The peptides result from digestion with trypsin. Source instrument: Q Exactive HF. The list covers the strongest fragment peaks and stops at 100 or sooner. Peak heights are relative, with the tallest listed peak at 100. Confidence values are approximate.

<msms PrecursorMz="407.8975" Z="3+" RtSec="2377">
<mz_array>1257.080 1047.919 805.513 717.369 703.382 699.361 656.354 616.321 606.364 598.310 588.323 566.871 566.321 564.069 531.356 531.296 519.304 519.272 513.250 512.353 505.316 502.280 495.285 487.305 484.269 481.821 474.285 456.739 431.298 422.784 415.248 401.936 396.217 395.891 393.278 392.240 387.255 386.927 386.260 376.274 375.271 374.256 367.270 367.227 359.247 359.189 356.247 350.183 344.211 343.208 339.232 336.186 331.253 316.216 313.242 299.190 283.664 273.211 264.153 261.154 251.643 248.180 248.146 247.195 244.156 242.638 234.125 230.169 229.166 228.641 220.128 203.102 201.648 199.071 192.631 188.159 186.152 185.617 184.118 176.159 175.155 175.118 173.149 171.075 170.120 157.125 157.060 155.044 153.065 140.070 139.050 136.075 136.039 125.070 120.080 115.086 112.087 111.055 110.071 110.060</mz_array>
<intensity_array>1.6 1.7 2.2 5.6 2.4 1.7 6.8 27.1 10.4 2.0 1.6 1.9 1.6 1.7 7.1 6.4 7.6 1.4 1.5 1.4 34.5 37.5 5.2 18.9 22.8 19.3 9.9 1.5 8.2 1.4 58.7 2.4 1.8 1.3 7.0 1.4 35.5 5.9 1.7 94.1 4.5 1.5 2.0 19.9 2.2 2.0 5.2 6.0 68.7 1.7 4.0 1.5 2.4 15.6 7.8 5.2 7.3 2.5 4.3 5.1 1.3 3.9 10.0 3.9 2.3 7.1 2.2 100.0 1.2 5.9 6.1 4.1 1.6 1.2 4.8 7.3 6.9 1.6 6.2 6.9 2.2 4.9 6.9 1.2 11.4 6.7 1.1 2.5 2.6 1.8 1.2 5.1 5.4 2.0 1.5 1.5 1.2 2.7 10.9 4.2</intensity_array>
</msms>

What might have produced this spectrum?
[TMT6plex]-NASNTEK[TMT6plex]
Confidence in the match: 0.99

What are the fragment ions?
cleaved tag 230.169, y2-18^2+ 244.156, a1 316.216, b1 344.211, y1-17 359.247, y1 376.274, a2 387.255, b2 415.248, a3 474.285, b3-18 484.269, y2-18 487.305, b3 502.280, y2 505.316, a4 588.323, b4-18 598.310, y3 606.364, b4 616.321, b5-18 699.361, y4-17 703.382, b5 717.369

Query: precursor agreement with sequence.
Since the calculated m/z is 407.8995, the error works out to -4.9 ppm.

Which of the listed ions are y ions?
y1, y2 and y3.

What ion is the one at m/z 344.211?
Ion: b1. m/z: 344.211. Corresponds to the first residue (N), charge 1+.

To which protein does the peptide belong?
Nucleosome assembly protein 1-like 4 (Nap1l4, Q78ZA7, Mus musculus), residues 20 to 26 (other genes whose proteins hold it: 2).